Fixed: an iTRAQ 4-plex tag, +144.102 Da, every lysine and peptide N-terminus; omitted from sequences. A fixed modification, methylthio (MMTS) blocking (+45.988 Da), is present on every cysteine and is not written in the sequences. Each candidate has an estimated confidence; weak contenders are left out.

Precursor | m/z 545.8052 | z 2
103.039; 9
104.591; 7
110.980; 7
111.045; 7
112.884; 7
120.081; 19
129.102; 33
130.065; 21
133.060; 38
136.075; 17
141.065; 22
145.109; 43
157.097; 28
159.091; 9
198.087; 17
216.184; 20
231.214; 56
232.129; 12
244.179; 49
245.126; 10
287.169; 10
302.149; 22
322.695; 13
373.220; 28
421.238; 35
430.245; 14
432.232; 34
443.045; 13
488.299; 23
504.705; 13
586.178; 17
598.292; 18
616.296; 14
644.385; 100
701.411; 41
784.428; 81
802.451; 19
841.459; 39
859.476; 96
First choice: VPFGVGTGVGG
ID confidence: almost certain
Calculated mass: 1089.5940 Da | Precursor mass error: +1.7 ppm | Intensity explained: 56% | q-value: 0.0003 | Measured neutral mass: 1089.596 Da
Fragment annotation: {"133.06": "y2 +GG", "232.13": "y3 +V", "244.18": "b1 +V", "488.30": "b3 +PF", "644.39": "b5 +GV", "701.41": "b6 +G", "802.45": "b7 +T", "859.48": "b8 +G", "841.46": "b8-H2O", "216.18": "a1", "129.10": "internal GV-CO", "157.10": "internal GV", "245.13": "internal PF", "302.15": "internal PFG", "120.08": "imm F", "145.11": "tag ion"}

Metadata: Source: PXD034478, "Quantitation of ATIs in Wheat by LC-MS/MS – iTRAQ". Species in the dataset: Triticum aestivum and Triticum turgidum subsp. durum. Recorded for this sample: material: wholemeal flour (grain); extract: total extractable protein (50% 1-propanol, Tris-HCl, DTT), tryptic peptides; itraq mix: control cultivar (114, 116) and ATI-silenced line (115, 117). Digestion: trypsin. Which instrument? Q Exactive HF.